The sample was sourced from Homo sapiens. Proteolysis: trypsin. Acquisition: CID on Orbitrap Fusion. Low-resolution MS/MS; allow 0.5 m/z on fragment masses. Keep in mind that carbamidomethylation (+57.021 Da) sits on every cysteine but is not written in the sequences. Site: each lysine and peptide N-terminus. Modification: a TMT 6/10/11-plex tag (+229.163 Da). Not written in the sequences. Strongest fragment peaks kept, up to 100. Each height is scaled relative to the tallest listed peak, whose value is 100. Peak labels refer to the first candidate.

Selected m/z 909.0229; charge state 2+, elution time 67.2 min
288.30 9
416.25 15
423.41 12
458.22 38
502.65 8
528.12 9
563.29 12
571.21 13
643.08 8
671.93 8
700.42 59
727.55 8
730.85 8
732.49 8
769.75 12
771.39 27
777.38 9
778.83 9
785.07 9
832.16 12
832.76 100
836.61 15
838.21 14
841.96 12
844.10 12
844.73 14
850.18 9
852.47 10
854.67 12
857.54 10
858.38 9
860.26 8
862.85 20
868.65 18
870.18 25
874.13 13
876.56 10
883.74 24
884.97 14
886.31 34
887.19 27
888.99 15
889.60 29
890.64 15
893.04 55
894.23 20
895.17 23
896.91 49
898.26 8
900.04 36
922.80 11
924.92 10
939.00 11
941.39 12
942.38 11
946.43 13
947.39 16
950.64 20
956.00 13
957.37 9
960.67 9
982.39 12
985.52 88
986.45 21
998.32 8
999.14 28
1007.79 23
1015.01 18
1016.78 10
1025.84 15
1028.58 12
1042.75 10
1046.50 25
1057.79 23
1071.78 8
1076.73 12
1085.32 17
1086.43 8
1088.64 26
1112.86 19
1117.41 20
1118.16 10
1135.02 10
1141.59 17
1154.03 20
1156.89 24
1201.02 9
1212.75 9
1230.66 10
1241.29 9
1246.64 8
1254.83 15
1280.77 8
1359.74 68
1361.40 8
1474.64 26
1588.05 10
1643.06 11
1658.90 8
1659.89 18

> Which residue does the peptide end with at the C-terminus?
R, that is, arginine.

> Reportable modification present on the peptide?
None to report.

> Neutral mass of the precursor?
Neutral mass: 1816.031 Da; formula: (m/z − 1.00728) × 2.

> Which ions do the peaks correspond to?
y_2 +LR at 288.30, y_3 +Q at 416.25, y_4 +F at 563.29, y_7 +GVI at 832.76, y_8 +D at 947.39, y_9 +V at 1046.50, y_10 +A at 1117.41, y_11 +E at 1246.64, y_12 +L at 1359.74, y_13 +D at 1474.64, b_2 +LD at 458.22, b_3 +L at 571.21, b_4 +E at 700.42, b_5 +A at 771.39, b_7 +VD at 985.52, b_9 +GV at 1141.59, b_10 +I at 1254.83, b_13 +FQL at 1643.06, y_9-18 at 1028.58, b_6-18 at 852.47, precursor-18(2+) at 900.04, b_7 13C at 986.45

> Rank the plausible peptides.
LDLEAVDGVIFQLR 99%